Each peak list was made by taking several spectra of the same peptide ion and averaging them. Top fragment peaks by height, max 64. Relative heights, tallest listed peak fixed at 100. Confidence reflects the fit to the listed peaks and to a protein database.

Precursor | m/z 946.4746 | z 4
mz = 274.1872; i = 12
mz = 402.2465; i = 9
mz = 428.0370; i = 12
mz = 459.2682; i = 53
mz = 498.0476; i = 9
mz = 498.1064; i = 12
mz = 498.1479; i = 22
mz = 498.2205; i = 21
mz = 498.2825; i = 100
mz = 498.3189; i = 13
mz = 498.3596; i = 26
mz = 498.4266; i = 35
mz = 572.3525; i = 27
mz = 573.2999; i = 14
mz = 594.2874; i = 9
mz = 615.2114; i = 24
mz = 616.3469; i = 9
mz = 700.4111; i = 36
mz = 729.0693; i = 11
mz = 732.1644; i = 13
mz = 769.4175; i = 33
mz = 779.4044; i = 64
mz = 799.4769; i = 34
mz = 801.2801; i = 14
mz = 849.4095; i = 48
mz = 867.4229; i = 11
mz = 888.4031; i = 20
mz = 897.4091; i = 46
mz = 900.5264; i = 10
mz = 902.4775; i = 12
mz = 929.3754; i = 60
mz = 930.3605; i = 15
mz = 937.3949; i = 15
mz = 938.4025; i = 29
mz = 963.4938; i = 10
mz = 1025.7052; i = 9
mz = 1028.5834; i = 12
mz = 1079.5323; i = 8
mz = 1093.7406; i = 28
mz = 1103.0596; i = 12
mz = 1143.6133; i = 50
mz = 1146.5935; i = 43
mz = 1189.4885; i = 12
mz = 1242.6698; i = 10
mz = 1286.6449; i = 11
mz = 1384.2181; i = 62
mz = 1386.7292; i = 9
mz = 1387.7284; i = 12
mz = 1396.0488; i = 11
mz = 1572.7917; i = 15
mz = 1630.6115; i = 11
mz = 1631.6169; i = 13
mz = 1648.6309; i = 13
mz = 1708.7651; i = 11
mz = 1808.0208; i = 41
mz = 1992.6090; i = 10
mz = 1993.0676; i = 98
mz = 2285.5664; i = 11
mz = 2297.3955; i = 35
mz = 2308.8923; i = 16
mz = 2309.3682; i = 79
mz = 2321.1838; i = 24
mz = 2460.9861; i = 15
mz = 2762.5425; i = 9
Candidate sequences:
1. PTTVN(+0.98)GGTVHFKGEVVNAAC(+57.02)AVDAGSVDQTVQLGQVR	fair, 70%
2. PTTVNGGTVHFKGEVVN(+0.98)AAC(+57.02)AVDAGSVDQTVQLGQVR	speculative, 20%
The fragments leave the site open.
Matched peaks (best match): 274.1872 [y2], 402.2465 [y3], 459.2682 [y4], 572.3525 [y5], 700.4111 [y6], 799.4769 [y7], 900.5264 [y8], 1028.5834 [y9], 1143.6133 [y10], 1242.6698 [y11], 1386.7292 [y13], 1572.7917 [y15], 1387.7284 [y13 isotope]

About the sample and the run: Sampled organism(s): Escherichia coli. These are HCD spectra.